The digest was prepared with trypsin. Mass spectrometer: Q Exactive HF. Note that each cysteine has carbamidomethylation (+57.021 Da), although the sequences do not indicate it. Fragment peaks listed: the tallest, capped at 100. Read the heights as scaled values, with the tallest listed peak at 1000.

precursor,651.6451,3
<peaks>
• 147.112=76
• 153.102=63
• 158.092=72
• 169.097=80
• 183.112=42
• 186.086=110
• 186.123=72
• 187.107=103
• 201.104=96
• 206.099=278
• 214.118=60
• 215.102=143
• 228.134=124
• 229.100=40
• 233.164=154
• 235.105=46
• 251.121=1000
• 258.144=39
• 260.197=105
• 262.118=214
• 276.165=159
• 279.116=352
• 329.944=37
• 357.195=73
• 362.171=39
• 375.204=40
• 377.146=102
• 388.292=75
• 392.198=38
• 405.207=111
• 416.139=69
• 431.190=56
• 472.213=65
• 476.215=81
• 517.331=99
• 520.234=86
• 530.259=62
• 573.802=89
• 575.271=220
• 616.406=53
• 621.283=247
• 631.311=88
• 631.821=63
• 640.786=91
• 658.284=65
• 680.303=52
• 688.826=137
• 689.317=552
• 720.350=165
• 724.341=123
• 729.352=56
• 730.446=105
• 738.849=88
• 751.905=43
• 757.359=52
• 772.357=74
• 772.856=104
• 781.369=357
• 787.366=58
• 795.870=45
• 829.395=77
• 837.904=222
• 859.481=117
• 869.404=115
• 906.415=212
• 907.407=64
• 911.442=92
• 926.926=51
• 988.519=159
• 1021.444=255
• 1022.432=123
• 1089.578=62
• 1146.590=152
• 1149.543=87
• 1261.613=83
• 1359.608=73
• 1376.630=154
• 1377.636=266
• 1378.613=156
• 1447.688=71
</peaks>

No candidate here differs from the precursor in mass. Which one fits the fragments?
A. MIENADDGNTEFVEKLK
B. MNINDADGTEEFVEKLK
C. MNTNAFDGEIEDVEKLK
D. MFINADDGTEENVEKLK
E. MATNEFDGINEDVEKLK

Answer: D
The counts of b and y ions that match are 6 for A, 6 for B, 6 for C, 22 for D and 6 for E.

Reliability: confident
Fragment annotation: 147.112 -> y(1) | 260.197 -> y(2) | 388.292 -> y(3) | 517.331 -> y(4) | 616.406 -> y(5) | 730.446 -> y(6) | 859.481 -> y(7) | 988.519 -> y(8) | 1089.578 -> y(9) | 1146.590 -> y(10) | 573.802 -> y(10)++ | 1261.613 -> y(11) | 631.311 -> y(11)++ | 1376.630 -> y(12) | 688.826 -> y(12)++ | 1447.688 -> y(13) | 724.341 -> y(13)++ | 781.369 -> y(14)++ | 837.904 -> y(15)++ | 911.442 -> y(16)++ | 279.116 -> b(2) | 392.198 -> b(3) | 1359.608 -> y(12)-NH3 | 680.303 -> y(12)-NH3++ | 772.357 -> y(14)-H2O++ | 772.856 -> y(14)-NH3++ | 829.395 -> y(15)-NH3++ | 251.121 -> a(2) | 158.092 -> int. NA-CO | 186.086 -> int. NA | 186.123 -> int. NV-CO | 214.118 -> int. NV | 228.134 -> int. IN | 258.144 -> int. EK | 416.139 -> int. NADD